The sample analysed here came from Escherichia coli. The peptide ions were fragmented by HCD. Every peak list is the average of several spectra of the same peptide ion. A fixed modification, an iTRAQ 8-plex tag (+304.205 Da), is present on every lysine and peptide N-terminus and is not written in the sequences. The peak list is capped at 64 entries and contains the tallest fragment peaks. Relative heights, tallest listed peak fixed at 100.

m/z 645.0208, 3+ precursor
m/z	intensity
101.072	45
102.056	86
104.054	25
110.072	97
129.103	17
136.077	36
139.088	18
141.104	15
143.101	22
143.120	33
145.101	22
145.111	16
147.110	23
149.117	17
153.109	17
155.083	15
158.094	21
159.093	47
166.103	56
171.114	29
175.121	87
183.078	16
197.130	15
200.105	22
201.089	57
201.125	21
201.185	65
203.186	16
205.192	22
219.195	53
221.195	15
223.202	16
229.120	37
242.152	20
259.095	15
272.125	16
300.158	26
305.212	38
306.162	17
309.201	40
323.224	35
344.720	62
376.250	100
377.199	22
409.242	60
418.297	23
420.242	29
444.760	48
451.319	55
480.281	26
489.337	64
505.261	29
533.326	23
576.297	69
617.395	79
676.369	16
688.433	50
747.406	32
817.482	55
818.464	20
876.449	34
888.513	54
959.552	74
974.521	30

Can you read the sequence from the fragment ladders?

At charge 3+, a precursor m/z of 645.0208 gives a neutral mass of 1932.041 Da.

y ions read from the C-terminal end; the starting point is water plus a proton (19.018):
y1 175.121: +156.103 = R
y2 306.162: +131.041 = M
y3 377.199: +71.037 = A
y4 505.261: +128.062 = Q
y5 576.297: +71.036 = A
y(n) 974.521: +398.224 = an open gap
Delta (MH+ - last y): 958.53 = an open gap

The b series is read from the N-terminus and starts from a proton (1.007):
b1 376.250: +375.243 = A with the terminal +304.21
b2 489.337: +113.087 = L/I
b3 617.395: +128.058 = Q
b4 688.433: +71.038 = A
b5 817.482: +129.049 = E
b6 888.513: +71.031 = A
b7 959.552: +71.039 = A

The steps fix ALQAEAA{398.224}AQAMR, where a mass stands for residues that they leave open. Any L could be I.

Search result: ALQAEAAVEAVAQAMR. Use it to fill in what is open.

398.224 Da is VEAV, whose residues add up to 398.217.
Total: 1932.041 Da calculated, 1932.041 Da from the precursor.

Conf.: very strong
What each peak is:
376.250  b1
175.121  y1
102.056  immonium E
617.395  b3
959.552  b7
576.297  y5
489.337  b2
817.482  b5
888.513  b6
688.433  b4
101.072  immonium Q
305.212  whole tag
974.521  y9
505.261  y4
300.158  int(AVE)
104.054  immonium M
377.199  y3
158.094  y1-NH3
242.152  int(AAV)
306.162  y2
272.125  int(AEA)